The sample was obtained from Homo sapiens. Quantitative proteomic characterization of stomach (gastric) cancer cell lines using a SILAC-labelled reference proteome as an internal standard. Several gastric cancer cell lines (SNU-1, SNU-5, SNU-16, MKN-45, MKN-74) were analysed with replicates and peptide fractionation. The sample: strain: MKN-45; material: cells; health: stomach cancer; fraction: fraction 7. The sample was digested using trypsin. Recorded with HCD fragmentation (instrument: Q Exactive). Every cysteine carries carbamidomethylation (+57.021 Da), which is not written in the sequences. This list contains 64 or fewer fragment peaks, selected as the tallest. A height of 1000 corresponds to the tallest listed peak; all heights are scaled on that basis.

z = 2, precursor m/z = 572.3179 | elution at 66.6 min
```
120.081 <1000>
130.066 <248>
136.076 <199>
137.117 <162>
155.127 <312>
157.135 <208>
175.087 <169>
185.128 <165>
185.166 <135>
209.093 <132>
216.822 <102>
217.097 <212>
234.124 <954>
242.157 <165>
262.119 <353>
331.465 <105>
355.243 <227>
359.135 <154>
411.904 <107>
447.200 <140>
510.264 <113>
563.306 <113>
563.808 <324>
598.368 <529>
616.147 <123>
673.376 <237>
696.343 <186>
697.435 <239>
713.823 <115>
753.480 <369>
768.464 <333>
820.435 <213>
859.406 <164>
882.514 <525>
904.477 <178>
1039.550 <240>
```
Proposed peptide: NFNAVGSVLSK[+8.0142] (secure, 99%)
Elemental formula: C44[13C]6H82N12[15N]2O16
Precursor error: +3.3 ppm
Intensity explained: 60%
Bonds covered: 7 of 10
Organism: Homo sapiens
Measured neutral mass: 1142.621 Da
Peak annotations:
  155.127 y1
  242.157 y2
  355.243 y3
  598.368 y6
  697.435 y7
  768.464 y8
  882.514 y9
  262.119 b2
  447.200 b4
  137.117 y1-H2O
  359.135 b3-NH3
  234.124 a2
  563.306 precursor-H2O^2
  563.808 precursor-NH3^2
  120.081 immonium F